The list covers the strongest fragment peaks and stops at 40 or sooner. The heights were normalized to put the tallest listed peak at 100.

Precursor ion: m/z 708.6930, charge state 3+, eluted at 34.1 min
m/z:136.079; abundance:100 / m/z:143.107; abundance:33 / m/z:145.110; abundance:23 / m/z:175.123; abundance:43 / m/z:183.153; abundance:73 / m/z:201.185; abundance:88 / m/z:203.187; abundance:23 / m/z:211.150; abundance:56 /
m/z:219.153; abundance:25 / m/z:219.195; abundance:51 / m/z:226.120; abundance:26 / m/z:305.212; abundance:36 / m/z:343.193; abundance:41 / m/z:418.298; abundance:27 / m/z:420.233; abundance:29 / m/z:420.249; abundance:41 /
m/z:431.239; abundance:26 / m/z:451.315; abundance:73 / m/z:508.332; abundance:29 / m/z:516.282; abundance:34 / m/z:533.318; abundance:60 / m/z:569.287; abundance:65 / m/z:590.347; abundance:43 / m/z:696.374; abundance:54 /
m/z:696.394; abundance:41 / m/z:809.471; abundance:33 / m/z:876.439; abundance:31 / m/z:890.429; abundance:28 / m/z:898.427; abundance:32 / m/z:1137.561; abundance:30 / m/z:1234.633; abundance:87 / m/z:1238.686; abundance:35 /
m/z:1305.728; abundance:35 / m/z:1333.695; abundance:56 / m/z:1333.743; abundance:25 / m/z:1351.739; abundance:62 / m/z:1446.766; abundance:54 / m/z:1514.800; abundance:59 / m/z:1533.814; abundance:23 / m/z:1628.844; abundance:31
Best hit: (+304.21)-GIDRDFEPVLSM(+15.99)TPLN
Match confidence: 0.99
PTMs: an iTRAQ 8-plex tag on the N-terminus and oxidation on M12
Chemical formula: C86[13C]7H150N23[15N]O30S
Calculated monoisotopic mass: 2123.0876 Da
Precursor mass error: -14.3 ppm
Intensity explained: 26%
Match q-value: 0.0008
Observed mass: 2123.057 Da
Identified fragments: 305.21: whole tag; 343.19: y3; 431.24: b5(2+); 569.29: b7(2+); 590.35: b3; 1137.56: b7; 1234.63: b8; 1333.70: b9; 1446.77: b10; 1533.81: b11

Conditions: The biological material was derived from Arachis hypogaea. The sample: run type: fraction series; material: shell; extract: high-pH reversed-phase peptide fraction; itraq channels: mixed treatment conditions. The protease used was trypsin. The spectra were recorded on TripleTOF 5600.